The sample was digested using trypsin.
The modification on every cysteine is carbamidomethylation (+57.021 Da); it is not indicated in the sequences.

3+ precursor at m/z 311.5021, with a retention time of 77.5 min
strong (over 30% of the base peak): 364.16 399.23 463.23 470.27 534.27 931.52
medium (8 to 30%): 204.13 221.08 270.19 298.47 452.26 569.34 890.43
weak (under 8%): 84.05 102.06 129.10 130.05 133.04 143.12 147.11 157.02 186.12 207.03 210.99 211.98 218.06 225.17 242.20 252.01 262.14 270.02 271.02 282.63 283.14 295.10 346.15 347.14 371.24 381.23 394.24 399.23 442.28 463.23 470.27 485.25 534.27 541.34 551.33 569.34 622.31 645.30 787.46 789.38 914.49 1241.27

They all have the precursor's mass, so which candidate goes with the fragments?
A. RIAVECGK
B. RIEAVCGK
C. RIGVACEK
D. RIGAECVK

(B)
For the b and y ions, the match counts are 5 for A, 9 for B, 2 for C and 2 for D.

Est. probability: 99%
Marked peaks: 102.06 immonium E, 129.10 y1-H2O, 147.11 y1, 186.12 y2-H2O, 204.13 y2, 218.06 internal-CG, 242.20 a2, 270.19 b2, 346.15 y3-H2O, 347.14 y3-NH3, 364.16 y3, 371.24 a3, 381.23 b3-H2O, 399.23 b3, 442.28 a4, 452.26 b4-H2O, 463.23 y4, 470.27 b4, 534.27 y5, 541.34 a5, 551.33 b5-H2O, 569.34 b5, 645.30 y6-H2O